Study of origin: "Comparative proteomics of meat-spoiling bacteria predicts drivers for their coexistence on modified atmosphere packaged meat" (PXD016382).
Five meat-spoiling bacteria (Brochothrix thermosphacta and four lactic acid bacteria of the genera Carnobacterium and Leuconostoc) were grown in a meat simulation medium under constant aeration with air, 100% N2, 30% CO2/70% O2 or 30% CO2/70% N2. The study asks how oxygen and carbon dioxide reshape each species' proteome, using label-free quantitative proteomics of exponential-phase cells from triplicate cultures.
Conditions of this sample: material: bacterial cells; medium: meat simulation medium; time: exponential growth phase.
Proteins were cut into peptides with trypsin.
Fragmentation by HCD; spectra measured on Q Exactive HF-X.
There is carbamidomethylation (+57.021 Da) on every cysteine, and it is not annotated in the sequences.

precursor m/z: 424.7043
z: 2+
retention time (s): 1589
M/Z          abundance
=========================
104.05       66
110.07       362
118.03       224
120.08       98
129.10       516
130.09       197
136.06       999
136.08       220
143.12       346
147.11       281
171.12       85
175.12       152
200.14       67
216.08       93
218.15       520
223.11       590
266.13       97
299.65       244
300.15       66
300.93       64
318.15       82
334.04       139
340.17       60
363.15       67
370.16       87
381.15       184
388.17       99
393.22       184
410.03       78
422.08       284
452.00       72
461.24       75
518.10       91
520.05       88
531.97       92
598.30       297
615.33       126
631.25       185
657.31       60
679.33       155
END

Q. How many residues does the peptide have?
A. Residue count: 7.

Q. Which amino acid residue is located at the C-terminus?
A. Lysine, symbol K.

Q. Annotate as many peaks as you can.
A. immonium H at 110.07, y1-H2O at 129.10, y1-NH3 at 130.09, immonium Y at 136.08, y1 at 147.11, y2-H2O at 200.14, y2 at 218.15, a2 at 223.11, internal-HQ at 266.13, y5²⁺ at 299.65, b3-H2O at 370.16, b3 at 388.17, y4 at 461.24, y5 at 598.30, b5 at 631.25

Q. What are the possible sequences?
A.
1) SYHQDAK	95%

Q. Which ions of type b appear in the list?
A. b3 and b5.